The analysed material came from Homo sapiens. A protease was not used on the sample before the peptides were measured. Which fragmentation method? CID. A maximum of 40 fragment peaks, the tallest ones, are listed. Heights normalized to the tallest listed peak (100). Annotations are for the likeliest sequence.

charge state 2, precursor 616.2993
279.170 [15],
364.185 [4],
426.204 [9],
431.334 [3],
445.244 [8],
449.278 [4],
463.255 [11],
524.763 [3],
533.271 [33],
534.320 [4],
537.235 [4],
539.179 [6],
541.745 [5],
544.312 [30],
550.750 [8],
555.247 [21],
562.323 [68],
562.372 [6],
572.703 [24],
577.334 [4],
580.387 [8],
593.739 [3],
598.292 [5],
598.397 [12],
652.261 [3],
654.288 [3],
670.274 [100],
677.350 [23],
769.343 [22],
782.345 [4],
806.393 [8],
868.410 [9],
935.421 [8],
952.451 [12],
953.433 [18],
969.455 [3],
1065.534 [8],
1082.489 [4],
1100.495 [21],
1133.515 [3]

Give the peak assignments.
y2+ at 279.170, y3+ at 426.204, y4+ at 555.247, y5+ at 670.274, y6+ at 769.343, y7+ at 868.410, y8+ at 969.455, b3+ at 364.185, b4+ at 463.255, b5+ at 562.323, b6+ at 677.350, b7+ at 806.393, b8+ at 953.433, b9+ at 1100.495, y4-H2O+ at 537.235, y5-H2O+ at 652.261, b4-H2O+ at 445.244, b5-H2O+ at 544.312, b8-H2O+ at 935.421, b9-H2O+ at 1082.489, internal DEM[Oxidation]F at 539.179

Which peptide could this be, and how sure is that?
1. VYTVVDEM[Oxidation]FL (confidence 0.99)

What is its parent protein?
AP-2 complex subunit sigma (AP2S1, P53680), residues 110 to 119.

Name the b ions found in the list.
b3, b4, b5, b6, b7, b8 and b9.

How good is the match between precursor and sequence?
The error is -0.1 ppm relative to the theoretical m/z of 616.2994.